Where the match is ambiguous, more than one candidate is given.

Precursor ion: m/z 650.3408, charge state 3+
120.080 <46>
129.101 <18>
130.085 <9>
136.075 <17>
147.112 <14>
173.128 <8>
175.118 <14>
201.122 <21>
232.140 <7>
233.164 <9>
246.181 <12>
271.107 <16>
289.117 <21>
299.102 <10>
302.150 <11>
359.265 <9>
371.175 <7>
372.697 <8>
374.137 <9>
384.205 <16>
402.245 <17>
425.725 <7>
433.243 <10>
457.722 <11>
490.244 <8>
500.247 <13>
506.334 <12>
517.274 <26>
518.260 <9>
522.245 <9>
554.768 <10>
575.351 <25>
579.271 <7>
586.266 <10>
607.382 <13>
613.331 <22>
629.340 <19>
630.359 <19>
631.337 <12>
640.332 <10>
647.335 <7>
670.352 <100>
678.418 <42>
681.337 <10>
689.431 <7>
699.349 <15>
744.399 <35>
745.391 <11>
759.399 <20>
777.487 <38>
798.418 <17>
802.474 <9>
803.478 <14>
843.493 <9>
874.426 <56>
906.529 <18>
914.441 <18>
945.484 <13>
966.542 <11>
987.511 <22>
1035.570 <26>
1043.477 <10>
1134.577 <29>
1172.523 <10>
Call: DIRDLGPM[+15.9949]EEVATFLVK - secure
PTMs: oxidation on M8; Molecular formula: C86H141N21O28S; Cleavages seen: 13 of 16; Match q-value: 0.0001; Source protein: PsbP C-terminal domain-containing protein (KIW84_066365, A0A9D4WJD8); Position in protein: 135-151; Protein's organism: Pisum sativum; Neutral mass: 1948.001 Da
Fragment ions: 670.352 -> b6 | 120.080 -> imm F | 678.418 -> y6 | 777.487 -> y7 | 1035.570 -> y9 | 613.331 -> b5 | 201.122 -> a2 | 129.101 -> y1-H2O | 906.529 -> y8 | 914.441 -> b8 | 384.205 -> b7^2 | 147.112 -> y1 | 500.247 -> b4 | 607.382 -> y5 | 506.334 -> y4 | 246.181 -> y2 | 457.722 -> b8^2 | 640.332 -> y11^2 | 433.243 -> internal ATFL | 1043.477 -> b9 | 1172.523 -> b10 | 359.265 -> y3 | 130.085 -> y1-NH3 | 522.245 -> b9^2 | 374.137 -> internal PM[+15.9949]E

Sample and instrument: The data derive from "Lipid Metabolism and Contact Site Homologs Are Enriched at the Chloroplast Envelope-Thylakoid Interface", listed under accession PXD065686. Biological source: Lathyrus oleraceus. The study asks how lipids move from the chloroplast envelope to the thylakoid membrane, testing for direct membrane contacts. Pea chloroplast membranes were split into inner envelope and thylakoid fractions and then separated on continuous sucrose gradients. Serial gradient fractions were profiled by proteomics to find proteins enriched in an intermediate-density membrane population. Sample conditions: material: chloroplast membrane fraction; extract: sucrose gradient membrane fraction, in-gel tryptic digest. The digesting enzyme was trypsin. Instrument of acquisition: Orbitrap Eclipse.